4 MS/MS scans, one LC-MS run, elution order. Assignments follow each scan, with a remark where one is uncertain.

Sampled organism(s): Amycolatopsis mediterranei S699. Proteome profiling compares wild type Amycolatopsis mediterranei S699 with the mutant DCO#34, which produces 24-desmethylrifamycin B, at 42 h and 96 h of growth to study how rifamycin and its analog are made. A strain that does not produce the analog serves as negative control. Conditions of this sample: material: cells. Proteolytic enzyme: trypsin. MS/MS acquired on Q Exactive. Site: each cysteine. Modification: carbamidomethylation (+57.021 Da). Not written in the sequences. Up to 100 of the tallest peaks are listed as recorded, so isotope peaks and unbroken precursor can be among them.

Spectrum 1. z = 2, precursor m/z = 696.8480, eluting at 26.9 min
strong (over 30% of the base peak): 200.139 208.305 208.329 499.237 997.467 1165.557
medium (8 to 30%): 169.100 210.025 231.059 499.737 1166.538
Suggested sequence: QVPAPQGDADAPAR 0.60
Measured neutral mass: 1391.681 Da
Annotated peaks: 499.237 is y10²⁺, 1165.557 is y12, 200.139 is a2, 997.467 is y10, 499.737 is y10²⁺ iso1

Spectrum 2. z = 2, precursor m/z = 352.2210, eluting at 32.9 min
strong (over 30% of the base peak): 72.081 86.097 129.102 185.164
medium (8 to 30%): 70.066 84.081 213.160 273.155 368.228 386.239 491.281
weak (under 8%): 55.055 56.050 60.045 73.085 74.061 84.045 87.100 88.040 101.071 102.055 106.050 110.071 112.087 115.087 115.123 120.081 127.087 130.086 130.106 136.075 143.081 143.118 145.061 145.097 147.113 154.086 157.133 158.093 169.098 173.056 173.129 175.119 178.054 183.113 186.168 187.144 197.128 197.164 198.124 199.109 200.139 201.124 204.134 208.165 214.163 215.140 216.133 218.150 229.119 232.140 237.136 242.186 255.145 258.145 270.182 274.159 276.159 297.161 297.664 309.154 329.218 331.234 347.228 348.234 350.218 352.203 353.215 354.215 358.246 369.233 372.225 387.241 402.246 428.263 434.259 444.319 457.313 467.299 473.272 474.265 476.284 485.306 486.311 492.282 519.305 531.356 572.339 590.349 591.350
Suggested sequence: LVGSKLS 0.90
Calculated mass: 702.4276 Da
Measured neutral mass: 702.427 Da
Order not shown by the fragments: none
Annotated peaks: 86.097 is imm. L/I, 185.164 is a2, 72.081 is imm. V, 386.239 is int(GSKL), 491.281 is y5, 84.081 is imm. K-NH3, 273.155 is int(GSK), 213.160 is b2, 186.168 is a2 iso1, 87.100 is imm. L/I iso1, 255.145 is int(GSK-H2O), 492.282 is y5 iso1, 590.349 is y6, 216.133 is int(SK), 387.241 is int(GSKL) iso1, 485.306 is b5, 88.040 is y1-H2O, 347.228 is y3, 467.299 is b5-H2O, 372.225 is int(VGSK), 201.124 is y2-H2O, 145.061 is int(GS), 591.350 is y6 iso1, 242.186 is a3, 73.085 is imm. V iso1, 60.045 is imm. S, 274.159 is int(GSK) iso1, 473.272 is y5-H2O, 329.218 is y3-H2O, 198.124 is int(SK-H2O), 457.313 is a5, 434.259 is y4, 486.311 is b5 iso1, 106.050 is y1, 270.182 is b3, 214.163 is b2 iso1, 572.339 is y6-H2O, 348.234 is y3 iso1

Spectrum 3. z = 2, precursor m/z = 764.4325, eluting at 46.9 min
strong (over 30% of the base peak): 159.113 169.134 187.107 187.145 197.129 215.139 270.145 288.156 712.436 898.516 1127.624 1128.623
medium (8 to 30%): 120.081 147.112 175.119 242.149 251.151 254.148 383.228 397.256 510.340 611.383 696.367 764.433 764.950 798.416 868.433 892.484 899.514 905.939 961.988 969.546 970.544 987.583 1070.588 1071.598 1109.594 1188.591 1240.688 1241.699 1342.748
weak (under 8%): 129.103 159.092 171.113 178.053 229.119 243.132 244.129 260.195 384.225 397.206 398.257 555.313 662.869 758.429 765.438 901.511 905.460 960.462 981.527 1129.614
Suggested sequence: SVTLGTAWTTLHLK 0.99
Calculated mass: 1526.8457 Da
Measured neutral mass: 1526.850 Da
Order not shown by the fragments: S1-V2
Annotated peaks: 1127.624 is y10, 159.113 is a2, 288.156 is b3, 1128.623 is y10 iso1, 187.107 is b2, 270.145 is b3-H2O, 898.516 is y7, 187.145 is int(TL-CO), 712.436 is y6, 197.129 is int(TL-H2O), 215.139 is int(TL), 397.256 is y3, 899.514 is y7 iso1, 969.546 is y8, 764.433 is precursor²⁺, 1070.588 is y9, 970.544 is y8 iso1, 147.112 is y1, 1109.594 is y10-H2O, 611.383 is y5, 383.228 is b4-H2O, 1071.598 is y9 iso1, 251.151 is int(LH), 1241.699 is y11 iso1, 798.416 is b8-H2O, 510.340 is y4, 1240.688 is y11, 260.195 is y2, 129.103 is y1-H2O, 662.869 is y12-NH3²⁺, 555.313 is y10-H2O²⁺, 171.113 is int(LG), 159.092 is imm. W, 398.257 is y3 iso1

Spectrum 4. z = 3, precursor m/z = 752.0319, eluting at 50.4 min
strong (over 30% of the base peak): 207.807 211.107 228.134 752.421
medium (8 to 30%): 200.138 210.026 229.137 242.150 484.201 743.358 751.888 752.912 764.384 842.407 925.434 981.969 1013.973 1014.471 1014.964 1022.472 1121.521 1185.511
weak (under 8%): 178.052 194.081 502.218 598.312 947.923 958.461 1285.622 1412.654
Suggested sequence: VQLDDGTIQVYGHM[Oxidation]NSFSVK 0.60
Measured neutral mass: 2253.074 Da
Annotated peaks: 228.134 is b2, 211.107 is b2-NH3, 242.150 is int(QL), 1014.471 is y18²⁺ iso1, 1022.472 is y9, 1013.973 is y18²⁺, 842.407 is y15²⁺, 1014.964 is y18²⁺ iso2, 200.138 is a2, 229.137 is b2 iso1, 1412.654 is y12